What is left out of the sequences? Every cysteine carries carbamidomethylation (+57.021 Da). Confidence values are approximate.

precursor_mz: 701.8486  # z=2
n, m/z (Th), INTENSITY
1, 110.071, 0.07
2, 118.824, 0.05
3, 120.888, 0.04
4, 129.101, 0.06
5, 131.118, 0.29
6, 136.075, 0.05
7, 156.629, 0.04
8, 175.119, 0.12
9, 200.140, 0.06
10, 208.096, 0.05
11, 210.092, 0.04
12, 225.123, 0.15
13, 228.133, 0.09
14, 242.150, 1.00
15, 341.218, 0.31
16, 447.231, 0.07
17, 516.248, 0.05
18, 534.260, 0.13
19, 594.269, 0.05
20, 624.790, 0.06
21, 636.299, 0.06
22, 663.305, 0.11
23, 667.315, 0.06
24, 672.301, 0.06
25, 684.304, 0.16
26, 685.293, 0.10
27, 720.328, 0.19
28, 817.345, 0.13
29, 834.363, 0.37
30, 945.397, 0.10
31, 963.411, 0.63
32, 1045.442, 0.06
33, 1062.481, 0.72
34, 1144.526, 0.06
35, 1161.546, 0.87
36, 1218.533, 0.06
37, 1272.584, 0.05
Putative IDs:
1) IQVVENGESSQGR (0.99)
Elemental formula: C56H95N19O23 | Calculated mass: 1401.6848 Da | Error: -1.5 ppm | Matched intensity: 80% | Backbone bonds with an ion: 9 of 12 | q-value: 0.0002 | Protein match: Uromodulin (UMOD, P07911) | Protein positions: 535-547 | Organism: Homo sapiens | Precursor neutral mass: 1401.683 Da | Stretches of unproven order: I1-Q2, S10-G12
Matched peaks: 175.119 [y1], 200.140 [int. QV-28], 225.123 [b2-17], 228.133 [int. QV], 242.150 [b2], 341.218 [b3], 447.231 [y4], 516.248 [y5-18], 534.260 [y5], 636.299 [y12-18^2], 663.305 [y6], 720.328 [y7], 817.345 [y8-17], 834.363 [y8], 945.397 [y9-18], 963.411 [y9], 1062.481 [y10], 1144.526 [y11-17], 1161.546 [y11], 1272.584 [y12-17]

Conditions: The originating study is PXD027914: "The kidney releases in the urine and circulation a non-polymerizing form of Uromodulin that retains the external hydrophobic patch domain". The sample under study is from Homo sapiens. Sample details: material: urine; method: Orbitrap Exploris 480, FAIMS 3 compensation voltages, 180 min gradient. The digesting enzyme was trypsin. The spectra were recorded with HCD fragmentation.